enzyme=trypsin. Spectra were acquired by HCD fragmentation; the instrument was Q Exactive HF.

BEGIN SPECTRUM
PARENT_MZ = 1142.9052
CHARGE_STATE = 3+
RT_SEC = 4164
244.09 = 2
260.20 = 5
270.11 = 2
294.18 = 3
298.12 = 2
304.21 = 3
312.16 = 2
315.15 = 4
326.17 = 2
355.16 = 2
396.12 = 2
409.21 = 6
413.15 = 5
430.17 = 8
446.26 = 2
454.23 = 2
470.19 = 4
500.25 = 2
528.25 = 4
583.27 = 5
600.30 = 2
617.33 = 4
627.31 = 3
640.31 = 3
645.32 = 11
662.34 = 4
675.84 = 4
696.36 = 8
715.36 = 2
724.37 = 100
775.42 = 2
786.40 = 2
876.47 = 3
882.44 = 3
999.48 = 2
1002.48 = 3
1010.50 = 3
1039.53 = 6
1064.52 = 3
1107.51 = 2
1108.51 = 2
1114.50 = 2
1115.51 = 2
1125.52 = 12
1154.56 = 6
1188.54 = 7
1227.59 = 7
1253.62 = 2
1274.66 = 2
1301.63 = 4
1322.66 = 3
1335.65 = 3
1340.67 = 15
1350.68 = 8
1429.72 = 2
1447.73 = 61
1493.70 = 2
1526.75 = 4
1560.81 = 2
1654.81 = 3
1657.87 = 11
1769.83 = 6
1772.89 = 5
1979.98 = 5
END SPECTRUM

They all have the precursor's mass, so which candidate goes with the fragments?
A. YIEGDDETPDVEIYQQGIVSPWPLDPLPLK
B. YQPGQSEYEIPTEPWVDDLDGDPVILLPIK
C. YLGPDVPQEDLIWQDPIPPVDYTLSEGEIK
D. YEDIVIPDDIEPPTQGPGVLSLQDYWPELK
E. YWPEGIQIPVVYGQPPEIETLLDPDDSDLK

Candidate C. Totals of matched b and y ions: 1 for A, 1 for B, 25 for C, 2 for D and 1 for E.

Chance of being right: 99%
Peak labels: 260.20 -> y2 | 446.26 -> y4 | 662.34 -> y6 | 775.42 -> y7 | 876.47 -> y8 | 1039.53 -> y9 | 1154.56 -> y10 | 1253.62 -> y11 | 627.31 -> y11²⁺ | 1350.68 -> y12 | 675.84 -> y12²⁺ | 1447.73 -> y13 | 724.37 -> y13²⁺ | 1560.81 -> y14 | 1657.87 -> y15 | 1772.89 -> y16 | 645.32 -> b6 | 999.48 -> b9 | 1114.50 -> b10 | 1227.59 -> b11 | 1340.67 -> b12 | 1526.75 -> b13 | 1654.81 -> b14 | 1769.83 -> b15 | 1979.98 -> b17 | 1429.72 -> y13-H2O | 715.36 -> y13-H2O²⁺ | 528.25 -> b5-H2O | 1322.66 -> b12-H2O | 617.33 -> a6 | 244.09 -> int QD | 270.11 -> int GPD | 294.18 -> int PPV | 312.16 -> int PDV | 315.15 -> int WQ | 326.17 -> int DPI | 355.16 -> int PQE | 409.21 -> int PDVP | 430.17 -> int WQD | 454.23 -> int VPQE | 470.19 -> int PQED | 583.27 -> int PQEDL | 696.36 -> int PQEDLI | 1115.51 -> b10 M+1